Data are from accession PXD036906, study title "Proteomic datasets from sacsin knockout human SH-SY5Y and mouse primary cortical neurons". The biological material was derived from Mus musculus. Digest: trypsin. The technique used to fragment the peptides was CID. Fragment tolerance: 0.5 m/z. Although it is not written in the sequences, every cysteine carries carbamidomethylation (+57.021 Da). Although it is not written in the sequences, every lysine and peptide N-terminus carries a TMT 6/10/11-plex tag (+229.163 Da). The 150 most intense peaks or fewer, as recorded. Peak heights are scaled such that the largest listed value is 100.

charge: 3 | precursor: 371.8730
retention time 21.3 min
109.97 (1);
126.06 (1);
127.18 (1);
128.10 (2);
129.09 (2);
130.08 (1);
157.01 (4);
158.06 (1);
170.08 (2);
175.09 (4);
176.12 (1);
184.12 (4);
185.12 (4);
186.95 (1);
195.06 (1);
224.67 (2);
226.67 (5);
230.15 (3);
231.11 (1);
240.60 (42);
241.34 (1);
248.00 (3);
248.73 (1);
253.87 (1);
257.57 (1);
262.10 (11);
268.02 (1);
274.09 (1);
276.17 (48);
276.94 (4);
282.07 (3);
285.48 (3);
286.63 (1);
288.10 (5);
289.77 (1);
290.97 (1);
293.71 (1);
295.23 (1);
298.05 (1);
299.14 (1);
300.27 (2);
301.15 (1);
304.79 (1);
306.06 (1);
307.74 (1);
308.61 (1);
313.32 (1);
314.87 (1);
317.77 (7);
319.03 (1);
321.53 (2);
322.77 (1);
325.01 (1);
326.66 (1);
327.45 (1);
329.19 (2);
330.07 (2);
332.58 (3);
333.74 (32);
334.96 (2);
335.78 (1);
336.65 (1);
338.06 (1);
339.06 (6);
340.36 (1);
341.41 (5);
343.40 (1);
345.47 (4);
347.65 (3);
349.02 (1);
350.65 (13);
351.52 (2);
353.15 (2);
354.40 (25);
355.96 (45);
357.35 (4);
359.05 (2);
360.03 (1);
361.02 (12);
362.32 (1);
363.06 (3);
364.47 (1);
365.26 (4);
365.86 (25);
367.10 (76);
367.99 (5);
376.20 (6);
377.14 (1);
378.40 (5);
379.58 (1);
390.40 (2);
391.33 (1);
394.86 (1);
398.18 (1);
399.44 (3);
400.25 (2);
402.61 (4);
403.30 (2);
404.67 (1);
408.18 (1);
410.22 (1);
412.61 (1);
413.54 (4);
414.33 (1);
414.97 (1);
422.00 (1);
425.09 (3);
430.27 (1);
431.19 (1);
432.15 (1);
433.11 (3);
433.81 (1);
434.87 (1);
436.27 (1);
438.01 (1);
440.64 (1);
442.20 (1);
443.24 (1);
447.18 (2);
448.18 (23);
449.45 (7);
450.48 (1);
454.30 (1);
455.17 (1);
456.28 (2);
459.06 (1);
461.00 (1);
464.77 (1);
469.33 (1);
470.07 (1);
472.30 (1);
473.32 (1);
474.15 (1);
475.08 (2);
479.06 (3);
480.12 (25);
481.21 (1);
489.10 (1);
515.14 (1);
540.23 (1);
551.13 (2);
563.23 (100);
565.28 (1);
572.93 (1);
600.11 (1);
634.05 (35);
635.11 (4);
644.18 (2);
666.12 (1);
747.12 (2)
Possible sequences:
- HLADCIR, probability 0.99
PTMs: only the fixed ones; Error: +0.7 ppm; Backbone bonds with an ion: 6 of 6; Source protein: Ubiquitin carboxyl-terminal hydrolase 34 (Usp34, Q6ZQ93); Location: 1801-1807; Protein's organism: Mus musculus; Precursor neutral mass: 1112.597 Da; Order not shown by the fragments: none
Fragment assignments:
157.01 → y1-H2O
175.09 → y1
240.60 → b2++
276.17 → b3++
282.07 → y4++
288.10 → y2
317.77 → y5++
333.74 → b4++
367.10 → b1
367.99 → b1 isotope
448.18 → y3
480.12 → b2
481.21 → b2 isotope
551.13 → b3
563.23 → y4
634.05 → y5
635.11 → y5 isotope